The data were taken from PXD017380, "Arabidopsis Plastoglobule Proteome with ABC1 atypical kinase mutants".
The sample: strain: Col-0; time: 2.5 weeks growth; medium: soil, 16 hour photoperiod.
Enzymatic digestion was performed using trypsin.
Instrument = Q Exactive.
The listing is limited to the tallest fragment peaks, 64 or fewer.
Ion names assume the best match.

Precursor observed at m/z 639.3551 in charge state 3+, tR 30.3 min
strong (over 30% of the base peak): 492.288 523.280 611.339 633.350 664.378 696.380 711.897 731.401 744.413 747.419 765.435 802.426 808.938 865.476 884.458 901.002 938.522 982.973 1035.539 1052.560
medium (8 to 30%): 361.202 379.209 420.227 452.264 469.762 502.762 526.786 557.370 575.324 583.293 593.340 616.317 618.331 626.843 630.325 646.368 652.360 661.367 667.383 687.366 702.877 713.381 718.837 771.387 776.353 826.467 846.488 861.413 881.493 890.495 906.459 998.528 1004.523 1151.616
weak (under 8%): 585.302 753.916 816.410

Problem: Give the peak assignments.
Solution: 420.227 -> y(3); 583.293 -> y(4); 696.380 -> y(5); 881.493 -> y(7); 938.522 -> y(8); 469.762 -> y(8)++; 1052.560 -> y(9); 526.786 -> y(9)++; 1151.616 -> y(10); 626.843 -> y(11)++; 379.209 -> b(3); 492.288 -> b(4); 593.340 -> b(5); 664.378 -> b(6); 765.435 -> b(7); 1035.539 -> b(10); 667.383 -> b(13)++; 618.331 -> y(11)-NH3++; 361.202 -> b(3)-H2O; 575.324 -> b(5)-H2O; 646.368 -> b(6)-H2O; 747.419 -> b(7)-H2O; 846.488 -> b(8)-H2O; 633.350 -> p-H2O+++

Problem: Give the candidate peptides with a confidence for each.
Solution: HQLITATVNGGKLYIC(+57.02)K
Confidence: almost certain, 99%

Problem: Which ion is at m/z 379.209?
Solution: At m/z 379.209: b(3), corresponding to the first 3 residues (HQL), charge 1+.

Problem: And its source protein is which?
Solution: Oxygen-evolving enhancer protein 2-1, chloroplastic (PSBP1, Q42029), residues 221 to 237; the same sequence is also encoded elsewhere (other genes: 4).

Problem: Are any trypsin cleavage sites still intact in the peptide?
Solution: 1, namely after K12.